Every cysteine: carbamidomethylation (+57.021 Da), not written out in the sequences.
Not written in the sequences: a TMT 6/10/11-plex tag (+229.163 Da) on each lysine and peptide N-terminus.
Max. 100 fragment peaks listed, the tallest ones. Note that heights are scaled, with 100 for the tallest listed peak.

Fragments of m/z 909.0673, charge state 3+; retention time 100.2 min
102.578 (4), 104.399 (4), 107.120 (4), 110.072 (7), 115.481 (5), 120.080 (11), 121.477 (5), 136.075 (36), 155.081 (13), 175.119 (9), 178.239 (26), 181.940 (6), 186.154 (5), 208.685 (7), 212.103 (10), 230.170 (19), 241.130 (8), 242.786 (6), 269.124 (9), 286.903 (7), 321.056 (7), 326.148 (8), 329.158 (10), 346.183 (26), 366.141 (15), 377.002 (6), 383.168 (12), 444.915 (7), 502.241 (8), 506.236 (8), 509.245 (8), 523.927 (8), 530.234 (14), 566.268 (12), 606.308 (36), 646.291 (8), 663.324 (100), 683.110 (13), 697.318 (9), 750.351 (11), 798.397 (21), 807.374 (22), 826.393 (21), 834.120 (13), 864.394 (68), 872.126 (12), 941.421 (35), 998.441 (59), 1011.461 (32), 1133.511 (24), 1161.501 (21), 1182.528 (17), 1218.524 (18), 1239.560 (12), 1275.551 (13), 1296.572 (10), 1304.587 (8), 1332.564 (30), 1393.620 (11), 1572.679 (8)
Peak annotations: 175.12 is y1 | 346.18 is y4 | 509.25 is y5 | 566.27 is y6 | 750.35 is y8 | 807.37 is y9 | 864.39 is y10 | 1011.46 is y11 | 506.24 is y11++ | 1182.53 is y13 | 1239.56 is y14 | 1296.57 is y15 | 1393.62 is y16 | 697.32 is y16++ | 606.31 is b4 | 663.32 is b5 | 826.39 is b6 | 941.42 is b7 | 998.44 is b8 | 1161.50 is b9 | 1218.52 is b10 | 1275.55 is b11 | 1332.56 is b12 | 329.16 is y4-NH3 | 646.29 is y7-NH3 | 798.40 is a6 | 1133.51 is a9 | 155.08 is internal-GP | 212.10 is internal-GGP | 269.12 is internal-GGGP | 383.17 is internal-PGGGN | 530.23 is internal-PGGGNF | 120.08 is imm(F) | 136.08 is imm(Y) | 230.17 is intact tag
Call: GFGDGYN(+0.98)GYGGGPGGGNFGGSPGYGGGR [99%]
Modified residues: deamidation on N7; Theoretical neutral mass: 2724.1792 Da; Matched intensity: 79%; Cleavages seen: 20 of 27; From protein: Heterogeneous nuclear ribonucleoproteins A2/B1 (HNRNPA2B1, A0ABI7XMU6); Location: 285-312; Protein's organism: Felis catus; Observed mass: 2724.180 Da; Stretches of unproven order: G1-D4, G16-N17, S21-P22

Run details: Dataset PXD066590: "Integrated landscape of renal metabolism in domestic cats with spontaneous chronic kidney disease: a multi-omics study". This sample is of Felis catus origin. Experimental condition: material: kidney medulla. The protease here was trypsin. Data acquired on Orbitrap Fusion Lumos.